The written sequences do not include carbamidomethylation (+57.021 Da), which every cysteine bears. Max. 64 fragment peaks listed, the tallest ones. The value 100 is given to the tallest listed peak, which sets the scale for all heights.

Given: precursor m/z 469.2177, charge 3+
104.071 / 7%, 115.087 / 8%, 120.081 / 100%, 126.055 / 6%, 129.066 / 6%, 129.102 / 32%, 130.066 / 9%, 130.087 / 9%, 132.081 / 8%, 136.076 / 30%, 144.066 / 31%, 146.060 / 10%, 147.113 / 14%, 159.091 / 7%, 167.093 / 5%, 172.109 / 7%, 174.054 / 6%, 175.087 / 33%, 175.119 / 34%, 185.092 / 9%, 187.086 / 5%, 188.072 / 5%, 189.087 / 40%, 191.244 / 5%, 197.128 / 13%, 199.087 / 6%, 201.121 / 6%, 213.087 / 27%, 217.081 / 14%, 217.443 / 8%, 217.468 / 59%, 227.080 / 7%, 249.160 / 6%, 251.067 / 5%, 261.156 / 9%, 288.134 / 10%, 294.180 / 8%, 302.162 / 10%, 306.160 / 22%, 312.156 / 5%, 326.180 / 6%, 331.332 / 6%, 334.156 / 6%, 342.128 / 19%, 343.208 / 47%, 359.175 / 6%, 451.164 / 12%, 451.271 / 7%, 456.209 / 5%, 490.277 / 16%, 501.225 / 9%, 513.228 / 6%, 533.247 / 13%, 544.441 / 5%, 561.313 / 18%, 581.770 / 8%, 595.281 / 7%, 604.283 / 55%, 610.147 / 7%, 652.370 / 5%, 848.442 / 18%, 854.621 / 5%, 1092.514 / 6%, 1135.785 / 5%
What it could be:
1) DTPDEPW(kyn)AFPAR: 85%
Monoisotopic mass: 1404.6310 Da | Precursor mass error: +0.2 ppm | Bonds covered: 7 of 11 | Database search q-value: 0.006 | Protein: Staphylococcal nuclease domain-containing protein 1 (SND1, Q7KZF4) | Measured neutral mass: 1404.631 Da
Annotation: 175.119 [y1]; 343.208 [y3]; 172.109 [y3^2]; 490.277 [y4]; 561.313 [y5]; 848.442 [y7]; 1092.514 [y9]; 595.281 [y10^2]; 217.081 [b2]; 326.180 [y3-NH3]; 189.087 [a2]; 342.128 [internal-PDE]; 120.081 [F immonium]; 159.091 [W immonium]

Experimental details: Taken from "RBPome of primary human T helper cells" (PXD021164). Sample from Homo sapiens. Conditions of this sample: material: CD4+ T helper cells (TH0 culture); treatment: UV crosslinking; extract: oligo-dT RNA interactome capture eluate, RNase treated. The protein sample was treated with trypsin for digestion. Mass spectrometer Q Exactive HF, fragmentation HCD.